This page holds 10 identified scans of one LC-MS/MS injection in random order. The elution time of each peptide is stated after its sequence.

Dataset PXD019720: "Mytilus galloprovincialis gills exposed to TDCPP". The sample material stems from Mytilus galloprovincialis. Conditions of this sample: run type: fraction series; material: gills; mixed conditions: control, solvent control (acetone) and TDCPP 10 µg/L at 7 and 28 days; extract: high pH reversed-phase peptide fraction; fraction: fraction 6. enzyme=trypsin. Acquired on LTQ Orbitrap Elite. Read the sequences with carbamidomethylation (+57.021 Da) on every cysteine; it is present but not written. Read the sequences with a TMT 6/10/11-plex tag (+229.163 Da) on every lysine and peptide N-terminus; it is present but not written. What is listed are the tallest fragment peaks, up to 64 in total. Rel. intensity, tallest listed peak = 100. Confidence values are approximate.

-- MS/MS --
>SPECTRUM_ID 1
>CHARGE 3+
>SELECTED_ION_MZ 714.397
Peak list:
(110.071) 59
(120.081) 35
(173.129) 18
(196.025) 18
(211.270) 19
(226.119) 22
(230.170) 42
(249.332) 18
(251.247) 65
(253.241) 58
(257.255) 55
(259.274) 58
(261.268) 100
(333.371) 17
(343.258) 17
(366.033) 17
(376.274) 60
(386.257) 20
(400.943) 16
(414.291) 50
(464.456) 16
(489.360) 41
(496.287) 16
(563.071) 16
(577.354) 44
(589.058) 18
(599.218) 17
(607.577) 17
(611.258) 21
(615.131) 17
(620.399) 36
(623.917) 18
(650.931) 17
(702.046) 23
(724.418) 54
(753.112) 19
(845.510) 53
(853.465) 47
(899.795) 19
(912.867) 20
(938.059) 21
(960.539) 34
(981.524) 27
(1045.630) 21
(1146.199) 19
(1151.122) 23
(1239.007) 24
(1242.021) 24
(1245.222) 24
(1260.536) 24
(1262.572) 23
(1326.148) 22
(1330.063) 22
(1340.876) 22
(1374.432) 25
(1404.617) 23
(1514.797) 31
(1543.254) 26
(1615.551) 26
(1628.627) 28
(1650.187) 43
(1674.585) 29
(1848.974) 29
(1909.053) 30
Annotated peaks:
| m/z | ion |
|---|---|
| 376.274 | y1 |
| 489.360 | y2 |
| 620.399 | y3 |
| 845.510 | y5 |
| 960.539 | y6 |
| 343.258 | b1 |
| 414.291 | b2 |
| 577.354 | b3 |
| 724.418 | b4 |
| 853.465 | b5 |
| 981.524 | b6 |
| 120.081 | Imm-F |
| 230.170 | tag ion |
Likeliest peptide: IAYFEQSIDPQMLK
Estimated confidence: confident, 99%
Runners-up: -
tR = 186.7 min

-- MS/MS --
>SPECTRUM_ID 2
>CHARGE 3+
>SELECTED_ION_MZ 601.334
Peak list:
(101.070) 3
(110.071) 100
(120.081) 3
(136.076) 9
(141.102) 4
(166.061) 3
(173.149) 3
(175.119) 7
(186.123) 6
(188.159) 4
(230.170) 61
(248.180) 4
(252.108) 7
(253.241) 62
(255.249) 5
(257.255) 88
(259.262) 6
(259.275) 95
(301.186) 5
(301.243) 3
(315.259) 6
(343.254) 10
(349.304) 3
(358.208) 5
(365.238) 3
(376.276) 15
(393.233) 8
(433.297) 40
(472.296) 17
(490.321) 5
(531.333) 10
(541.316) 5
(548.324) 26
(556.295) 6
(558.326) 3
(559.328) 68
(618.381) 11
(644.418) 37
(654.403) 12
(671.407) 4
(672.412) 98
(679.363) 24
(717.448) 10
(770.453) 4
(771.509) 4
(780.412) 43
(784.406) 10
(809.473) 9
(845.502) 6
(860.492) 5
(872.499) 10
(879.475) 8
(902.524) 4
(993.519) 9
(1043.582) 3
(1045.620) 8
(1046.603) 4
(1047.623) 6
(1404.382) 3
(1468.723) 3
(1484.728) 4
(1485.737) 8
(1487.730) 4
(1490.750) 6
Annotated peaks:
| m/z | ion |
|---|---|
| 376.276 | y1 |
| 433.297 | y2 |
| 548.324 | y3 |
| 679.363 | y4 |
| 780.412 | y5 |
| 879.475 | y6 |
| 993.519 | y7 |
| 343.254 | b1 |
| 472.296 | b2 |
| 559.328 | b3 |
| 672.412 | b4 |
| 809.473 | b5 |
| 541.316 | b3-H2O |
| 654.403 | b4-H2O |
| 315.259 | a1 |
| 531.333 | a3 |
| 644.418 | a4 |
| 252.108 | int. HN |
| 110.071 | Imm-H |
| 230.170 | tag ion |
Likeliest peptide: LESIHNVTMDGK
Estimated confidence: confident, 99%
Runners-up: -
tR = 105.1 min

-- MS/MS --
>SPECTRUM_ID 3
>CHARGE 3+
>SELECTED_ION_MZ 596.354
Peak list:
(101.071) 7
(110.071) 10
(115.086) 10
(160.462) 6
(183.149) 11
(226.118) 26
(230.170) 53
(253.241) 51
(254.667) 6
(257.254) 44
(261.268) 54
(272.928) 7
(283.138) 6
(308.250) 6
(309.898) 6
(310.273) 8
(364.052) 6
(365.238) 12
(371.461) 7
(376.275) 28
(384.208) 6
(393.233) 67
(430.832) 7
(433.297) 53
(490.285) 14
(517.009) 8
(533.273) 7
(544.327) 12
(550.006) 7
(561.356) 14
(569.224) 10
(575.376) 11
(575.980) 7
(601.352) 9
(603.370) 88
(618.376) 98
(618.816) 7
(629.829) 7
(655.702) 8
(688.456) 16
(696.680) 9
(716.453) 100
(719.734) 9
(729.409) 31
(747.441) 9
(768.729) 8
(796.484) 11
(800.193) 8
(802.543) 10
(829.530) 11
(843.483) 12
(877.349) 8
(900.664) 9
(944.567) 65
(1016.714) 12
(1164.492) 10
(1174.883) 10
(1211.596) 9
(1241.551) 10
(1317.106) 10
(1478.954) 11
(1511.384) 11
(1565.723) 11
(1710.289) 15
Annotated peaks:
| m/z | ion |
|---|---|
| 376.275 | y1 |
| 433.297 | y2 |
| 561.356 | y3 |
| 618.376 | y4 |
| 843.483 | y6 |
| 393.233 | b1 |
| 490.285 | b2 |
| 603.370 | b3 |
| 716.453 | b4 |
| 829.530 | b5 |
| 944.567 | b6 |
| 544.327 | y3-NH3 |
| 601.352 | y4-NH3 |
| 729.409 | y5-NH3 |
| 365.238 | a1 |
| 575.376 | a3 |
| 688.456 | a4 |
| 226.118 | int. PQ |
| 283.138 | int. PQG |
| 101.071 | Imm-Q |
| 230.170 | tag ion |
Likeliest peptide: YPLLIDPQGQGK
Estimated confidence: confident, 99%
Runners-up: -
tR = 147.2 min

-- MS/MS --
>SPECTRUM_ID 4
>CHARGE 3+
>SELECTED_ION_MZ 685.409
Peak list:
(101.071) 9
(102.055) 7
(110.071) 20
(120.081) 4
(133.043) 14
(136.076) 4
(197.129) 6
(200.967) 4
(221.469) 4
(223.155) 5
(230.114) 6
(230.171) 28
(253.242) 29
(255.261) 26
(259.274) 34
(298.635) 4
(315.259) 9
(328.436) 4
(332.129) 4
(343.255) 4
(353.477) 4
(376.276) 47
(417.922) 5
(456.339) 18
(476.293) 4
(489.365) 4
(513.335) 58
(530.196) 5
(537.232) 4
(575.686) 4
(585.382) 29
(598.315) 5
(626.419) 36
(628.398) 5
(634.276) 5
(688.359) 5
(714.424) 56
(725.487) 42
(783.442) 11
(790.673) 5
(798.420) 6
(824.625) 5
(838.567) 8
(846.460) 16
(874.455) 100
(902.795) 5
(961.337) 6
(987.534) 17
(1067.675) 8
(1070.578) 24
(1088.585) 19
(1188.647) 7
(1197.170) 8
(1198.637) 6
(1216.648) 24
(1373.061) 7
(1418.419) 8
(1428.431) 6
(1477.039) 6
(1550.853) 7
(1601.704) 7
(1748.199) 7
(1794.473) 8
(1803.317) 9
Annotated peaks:
| m/z | ion |
|---|---|
| 376.276 | y1 |
| 513.335 | y2 |
| 626.419 | y3 |
| 725.487 | y4 |
| 838.567 | y5 |
| 1067.675 | y7 |
| 343.255 | b1 |
| 456.339 | b2 |
| 585.382 | b3 |
| 714.424 | b4 |
| 874.455 | b5 |
| 987.534 | b6 |
| 1088.585 | b7 |
| 1216.648 | b8 |
| 1070.578 | b7-H2O |
| 1198.637 | b8-H2O |
| 315.259 | a1 |
| 846.460 | a5 |
| 1188.647 | a8 |
| 230.114 | int. TQ |
| 101.071 | Imm-Q |
| 102.055 | Imm-E |
| 110.071 | Imm-H |
| 133.043 | Imm-C(cam) |
| 230.171 | tag ion |
Likeliest peptide: LIEECITQIVLHK
Estimated confidence: confident, 99%
Runners-up: -
tR = 184.2 min

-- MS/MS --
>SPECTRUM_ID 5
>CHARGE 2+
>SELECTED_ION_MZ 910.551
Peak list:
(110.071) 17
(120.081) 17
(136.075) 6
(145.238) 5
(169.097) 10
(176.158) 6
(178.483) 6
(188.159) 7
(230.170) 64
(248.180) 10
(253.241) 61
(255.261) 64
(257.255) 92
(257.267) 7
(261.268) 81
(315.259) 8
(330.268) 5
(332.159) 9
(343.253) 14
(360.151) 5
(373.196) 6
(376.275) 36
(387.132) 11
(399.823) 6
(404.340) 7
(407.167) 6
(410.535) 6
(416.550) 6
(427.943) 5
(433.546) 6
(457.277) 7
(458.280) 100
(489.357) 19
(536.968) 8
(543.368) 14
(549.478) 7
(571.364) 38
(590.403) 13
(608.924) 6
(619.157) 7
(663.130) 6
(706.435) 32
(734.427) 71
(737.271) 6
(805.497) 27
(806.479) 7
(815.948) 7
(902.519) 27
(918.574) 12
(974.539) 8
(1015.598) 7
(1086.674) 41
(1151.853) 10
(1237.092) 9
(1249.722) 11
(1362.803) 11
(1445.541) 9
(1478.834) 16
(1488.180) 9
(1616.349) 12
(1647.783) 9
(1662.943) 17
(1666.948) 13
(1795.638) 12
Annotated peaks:
| m/z | ion |
|---|---|
| 376.275 | y1 |
| 489.357 | y2 |
| 590.403 | y3 |
| 805.497 | y5 |
| 918.574 | y6 |
| 1086.674 | y8 |
| 1249.722 | y9 |
| 1362.803 | y10 |
| 343.253 | b1 |
| 458.280 | b2 |
| 571.364 | b3 |
| 734.427 | b4 |
| 902.519 | b6 |
| 1015.598 | b7 |
| 315.259 | a1 |
| 543.368 | a3 |
| 706.435 | a4 |
| 332.159 | int. YPA |
| 136.075 | Imm-Y |
| 230.170 | tag ion |
Likeliest peptide: LDIYPAISQTIK
Estimated confidence: confident, 99%
Runners-up: -
tR = 169.1 min

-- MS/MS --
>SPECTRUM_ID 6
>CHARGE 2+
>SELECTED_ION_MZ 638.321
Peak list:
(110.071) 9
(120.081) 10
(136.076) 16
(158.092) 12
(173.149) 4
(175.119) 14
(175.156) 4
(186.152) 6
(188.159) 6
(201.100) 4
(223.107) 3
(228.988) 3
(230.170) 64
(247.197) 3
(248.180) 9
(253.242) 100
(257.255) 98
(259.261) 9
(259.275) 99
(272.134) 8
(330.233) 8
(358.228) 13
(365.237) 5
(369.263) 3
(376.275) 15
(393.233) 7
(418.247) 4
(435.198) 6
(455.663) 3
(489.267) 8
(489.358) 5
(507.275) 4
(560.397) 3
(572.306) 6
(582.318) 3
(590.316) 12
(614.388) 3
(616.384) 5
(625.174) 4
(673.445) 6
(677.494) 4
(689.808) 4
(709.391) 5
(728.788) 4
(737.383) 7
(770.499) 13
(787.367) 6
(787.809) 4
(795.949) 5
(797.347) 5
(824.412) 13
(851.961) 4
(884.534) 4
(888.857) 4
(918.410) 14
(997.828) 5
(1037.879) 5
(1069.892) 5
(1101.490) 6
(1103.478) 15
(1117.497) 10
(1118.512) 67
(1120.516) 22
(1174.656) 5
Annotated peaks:
| m/z | ion |
|---|---|
| 175.119 | y1 |
| 787.367 | y7 |
| 918.410 | y8 |
| 358.228 | b1 |
| 489.267 | b2 |
| 590.316 | b3 |
| 737.383 | b4 |
| 824.412 | b5 |
| 158.092 | y1-NH3 |
| 272.134 | y3-NH3 |
| 435.198 | y4-NH3 |
| 572.306 | b3-H2O |
| 330.233 | a1 |
| 709.391 | a4 |
| 120.081 | Imm-F |
| 136.076 | Imm-Y |
| 230.170 | tag ion |
Likeliest peptide: QMTFSYGGR
Estimated confidence: confident, 99%
Runners-up: -
tR = 94.9 min

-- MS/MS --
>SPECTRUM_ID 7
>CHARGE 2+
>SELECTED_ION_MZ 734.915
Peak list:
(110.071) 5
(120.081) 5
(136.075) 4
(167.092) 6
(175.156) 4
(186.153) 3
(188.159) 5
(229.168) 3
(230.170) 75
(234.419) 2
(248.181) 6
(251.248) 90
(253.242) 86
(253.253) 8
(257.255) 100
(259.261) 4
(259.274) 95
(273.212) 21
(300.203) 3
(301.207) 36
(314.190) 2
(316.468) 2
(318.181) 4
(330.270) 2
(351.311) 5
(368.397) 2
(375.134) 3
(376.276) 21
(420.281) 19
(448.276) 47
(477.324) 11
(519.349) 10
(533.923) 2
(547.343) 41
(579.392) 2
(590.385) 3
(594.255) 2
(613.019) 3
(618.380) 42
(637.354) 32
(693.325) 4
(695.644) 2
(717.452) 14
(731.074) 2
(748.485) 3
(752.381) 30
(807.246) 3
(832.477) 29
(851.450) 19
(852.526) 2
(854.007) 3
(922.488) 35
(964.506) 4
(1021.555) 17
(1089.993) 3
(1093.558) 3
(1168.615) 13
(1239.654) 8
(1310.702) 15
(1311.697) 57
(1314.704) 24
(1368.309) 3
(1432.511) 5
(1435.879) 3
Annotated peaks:
| m/z | ion |
|---|---|
| 376.276 | y1 |
| 477.324 | y2 |
| 637.354 | y3 |
| 752.381 | y4 |
| 851.450 | y5 |
| 922.488 | y6 |
| 1021.555 | y7 |
| 1168.615 | y8 |
| 301.207 | b1 |
| 448.276 | b2 |
| 547.343 | b3 |
| 618.380 | b4 |
| 717.452 | b5 |
| 832.477 | b6 |
| 1093.558 | b8 |
| 273.212 | a1 |
| 420.281 | a2 |
| 519.349 | a3 |
| 590.385 | a4 |
| 318.181 | int. FVA |
| 375.134 | int. VDC |
| 120.081 | Imm-F |
| 230.170 | tag ion |
Likeliest peptide: AFVAVDCTK
Estimated confidence: confident, 99%
Runners-up: -
tR = 107.4 min

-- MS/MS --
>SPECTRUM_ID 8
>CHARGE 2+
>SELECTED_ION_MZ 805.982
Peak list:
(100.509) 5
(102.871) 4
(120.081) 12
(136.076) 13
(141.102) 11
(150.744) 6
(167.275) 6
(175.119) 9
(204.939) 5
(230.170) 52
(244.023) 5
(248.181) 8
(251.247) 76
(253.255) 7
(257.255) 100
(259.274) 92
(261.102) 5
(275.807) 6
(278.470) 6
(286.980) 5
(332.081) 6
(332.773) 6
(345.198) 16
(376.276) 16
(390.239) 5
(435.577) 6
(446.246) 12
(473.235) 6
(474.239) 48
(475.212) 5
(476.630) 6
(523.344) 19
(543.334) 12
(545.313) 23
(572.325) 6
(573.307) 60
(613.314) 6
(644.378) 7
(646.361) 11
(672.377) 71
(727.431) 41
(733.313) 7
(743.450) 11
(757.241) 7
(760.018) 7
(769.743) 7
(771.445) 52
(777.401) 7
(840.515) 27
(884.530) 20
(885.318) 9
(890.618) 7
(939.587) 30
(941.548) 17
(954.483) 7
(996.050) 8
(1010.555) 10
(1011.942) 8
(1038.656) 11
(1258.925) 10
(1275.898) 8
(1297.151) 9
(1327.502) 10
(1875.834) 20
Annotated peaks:
| m/z | ion |
|---|---|
| 376.276 | y1 |
| 523.344 | y2 |
| 727.431 | y4 |
| 840.515 | y5 |
| 939.587 | y6 |
| 1038.656 | y7 |
| 345.198 | b1 |
| 474.239 | b2 |
| 573.307 | b3 |
| 672.377 | b4 |
| 771.445 | b5 |
| 884.530 | b6 |
| 941.548 | b7 |
| 446.246 | a2 |
| 545.313 | a3 |
| 644.378 | a4 |
| 743.450 | a5 |
| 120.081 | Imm-F |
| 230.170 | tag ion |
Likeliest peptide: DEVVVIGFFK
Estimated confidence: confident, 99%
Runners-up: -
tR = 186.7 min

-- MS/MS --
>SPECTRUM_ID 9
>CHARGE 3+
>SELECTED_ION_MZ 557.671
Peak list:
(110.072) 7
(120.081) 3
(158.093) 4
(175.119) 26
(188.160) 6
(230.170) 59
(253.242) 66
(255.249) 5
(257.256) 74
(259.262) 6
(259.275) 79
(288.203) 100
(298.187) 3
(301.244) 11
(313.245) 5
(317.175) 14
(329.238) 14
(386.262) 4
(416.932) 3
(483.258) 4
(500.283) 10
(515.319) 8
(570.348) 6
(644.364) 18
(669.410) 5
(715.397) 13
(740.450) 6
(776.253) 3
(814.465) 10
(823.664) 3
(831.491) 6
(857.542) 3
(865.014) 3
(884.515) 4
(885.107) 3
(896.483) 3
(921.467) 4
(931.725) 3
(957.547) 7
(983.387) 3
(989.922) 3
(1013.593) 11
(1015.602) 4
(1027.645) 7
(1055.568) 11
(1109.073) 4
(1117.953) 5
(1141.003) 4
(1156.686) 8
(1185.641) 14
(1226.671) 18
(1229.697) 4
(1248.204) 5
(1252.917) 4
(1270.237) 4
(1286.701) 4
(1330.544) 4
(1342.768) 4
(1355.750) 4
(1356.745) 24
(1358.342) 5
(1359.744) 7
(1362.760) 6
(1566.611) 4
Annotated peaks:
| m/z | ion |
|---|---|
| 175.119 | y1 |
| 288.203 | y2 |
| 500.283 | y4 |
| 857.542 | y5 |
| 1027.645 | y7 |
| 1156.686 | y8 |
| 1342.768 | y9 |
| 329.238 | b1 |
| 515.319 | b2 |
| 644.364 | b3 |
| 715.397 | b4 |
| 814.465 | b5 |
| 158.093 | y1-NH3 |
| 483.258 | y4-NH3 |
| 301.244 | a1 |
| 570.348 | int. KPD |
| 669.410 | int. VKPD |
| 230.170 | tag ion |
Likeliest peptide: VWEAVKPDLR
Estimated confidence: confident, 99%
Runners-up: -
tR = 125.5 min

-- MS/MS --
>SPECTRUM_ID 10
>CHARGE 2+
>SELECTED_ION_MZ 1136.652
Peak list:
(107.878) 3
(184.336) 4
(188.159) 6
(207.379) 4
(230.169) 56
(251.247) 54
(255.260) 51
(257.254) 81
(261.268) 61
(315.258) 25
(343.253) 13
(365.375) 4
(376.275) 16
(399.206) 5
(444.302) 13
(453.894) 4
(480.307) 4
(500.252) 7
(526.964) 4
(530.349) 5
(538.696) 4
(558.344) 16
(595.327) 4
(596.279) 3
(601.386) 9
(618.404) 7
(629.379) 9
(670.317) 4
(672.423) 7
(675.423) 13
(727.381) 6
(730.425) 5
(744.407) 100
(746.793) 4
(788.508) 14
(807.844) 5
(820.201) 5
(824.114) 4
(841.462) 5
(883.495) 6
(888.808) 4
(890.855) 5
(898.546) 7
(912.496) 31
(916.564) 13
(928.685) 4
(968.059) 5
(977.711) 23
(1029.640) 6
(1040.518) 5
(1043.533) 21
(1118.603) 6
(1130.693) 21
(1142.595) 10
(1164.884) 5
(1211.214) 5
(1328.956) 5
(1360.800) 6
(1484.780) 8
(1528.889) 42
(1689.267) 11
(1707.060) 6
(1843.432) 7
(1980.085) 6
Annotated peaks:
| m/z | ion |
|---|---|
| 376.275 | y1 |
| 618.404 | y3 |
| 675.423 | y4 |
| 788.508 | y5 |
| 916.564 | y6 |
| 1029.640 | y7 |
| 1130.693 | y8 |
| 1360.800 | y10 |
| 1528.889 | y12 |
| 343.253 | b1 |
| 444.302 | b2 |
| 558.344 | b3 |
| 629.379 | b4 |
| 744.407 | b5 |
| 841.462 | b6 |
| 912.496 | b7 |
| 1043.533 | b8 |
| 1142.595 | b9 |
| 1484.780 | b12 |
| 898.546 | y6-H2O |
| 727.381 | b5-NH3 |
| 315.258 | a1 |
| 530.349 | a3 |
| 601.386 | a4 |
| 399.206 | int. PAMV |
| 500.252 | int. PAMVT |
| 230.169 | tag ion |
Likeliest peptide: ITNADPAMVTIQLGELK
Estimated confidence: confident, 99%
Runners-up: -
tR = 188.4 min